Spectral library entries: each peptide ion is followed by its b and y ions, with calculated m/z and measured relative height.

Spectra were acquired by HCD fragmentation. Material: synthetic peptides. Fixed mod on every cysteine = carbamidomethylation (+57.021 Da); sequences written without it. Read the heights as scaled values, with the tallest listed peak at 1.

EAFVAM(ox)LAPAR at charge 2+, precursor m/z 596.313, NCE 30
201.0870 0.300 b2
337.6863 0.050 y6++
343.2088 0.490 y3
348.1554 0.340 b3
373.2049 0.100 y7++
414.2459 0.330 y4
496.2733 0.110 y9++
527.3300 0.340 y5
674.3654 0.380 y6
745.4025 1.000 y7
844.4709 0.280 y8
991.5394 0.130 y9

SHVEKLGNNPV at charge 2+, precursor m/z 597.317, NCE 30
215.1390 1.000 y2
225.0982 0.778 b2
324.1666 0.311 b3
329.1819 0.044 y3
433.2299 0.089 b8++
453.2092 0.089 b4
490.2514 0.044 b9++
538.7778 0.156 b10++
553.8013 0.156 y10++
581.3042 0.067 b5
694.3882 0.044 b6
741.4254 0.044 y7
751.4097 0.044 b7
865.4526 0.067 b8
870.4680 0.200 y8
969.5364 0.422 y9
979.4955 0.267 b9

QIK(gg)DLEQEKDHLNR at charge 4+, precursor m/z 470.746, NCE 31
175.1190 0.210 y1
201.6266 0.050 y3++
242.1499 0.060 b2
270.1561 0.230 y4++
289.1619 0.500 y2
304.4946 0.010 y7+++
327.6695 0.100 y5++
347.1808 0.100 y8+++
390.1950 0.090 y9+++
391.7170 0.430 y6++
402.2459 0.660 y3
427.8897 0.400 y10+++
456.2383 0.600 y7++
466.2320 0.650 y11+++
484.2878 0.040 b3
520.2676 0.790 y8++
539.3049 0.670 y4
546.9446 0.260 y12+++
569.2883 0.020 b13+++
584.6393 0.300 y13+++
584.7889 1.000 y9++
599.3148 0.060 b4
641.3309 0.270 y10++
654.3318 0.490 y5
698.8444 0.380 y11++
782.4268 0.180 y6
819.9133 0.030 y12++
911.4694 0.110 y7

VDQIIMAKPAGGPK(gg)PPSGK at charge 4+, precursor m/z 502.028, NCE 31
147.1128 0.030 y1
204.1343 0.030 y2
215.1026 0.170 b2
243.1396 0.170 y5++
291.1663 0.040 y3
343.1612 0.260 b3
388.2191 0.190 y4
412.2349 0.020 y12+++
412.7349 0.160 y7++
441.2456 0.030 y8++
456.2453 0.110 b4
469.7563 0.010 y9++
479.5941 0.040 y14+++
485.2718 1.000 y5
505.2749 0.010 y10++
517.2888 0.030 y15+++
553.8013 0.180 y11++
554.9835 0.010 y16+++
569.3293 0.040 b5
617.8488 0.090 y12++
653.3673 0.200 y13++
700.3698 0.020 b6
718.8876 0.420 y14++
727.4097 0.120 y6
775.4296 0.410 y15++
824.4625 0.030 y7
831.9716 0.150 y16++
938.5054 0.040 y9
953.5144 0.050 y18++
1009.5425 0.020 y10
1067.5918 0.010 b10
1106.5953 0.230 y11
1305.7274 0.010 y13

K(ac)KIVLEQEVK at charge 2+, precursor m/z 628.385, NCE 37
147.1128 0.440 y1
246.1812 0.430 y2
299.2078 1.000 b2
312.7258 0.010 b5++
375.2238 0.150 y3
377.2471 0.070 b6++
412.2918 0.630 b3
441.2764 0.090 b7++
503.2824 0.290 y4
505.7977 0.030 b8++
511.3603 0.220 b4
543.3319 0.080 y9++
624.4443 0.160 b5
632.3250 0.350 y5
745.4091 0.560 y6
753.4869 0.180 b6
844.4775 0.840 y7
881.5455 0.120 b7
957.5615 0.960 y8
1010.5881 0.140 b8
1085.6565 0.190 y9
1109.6565 0.030 b9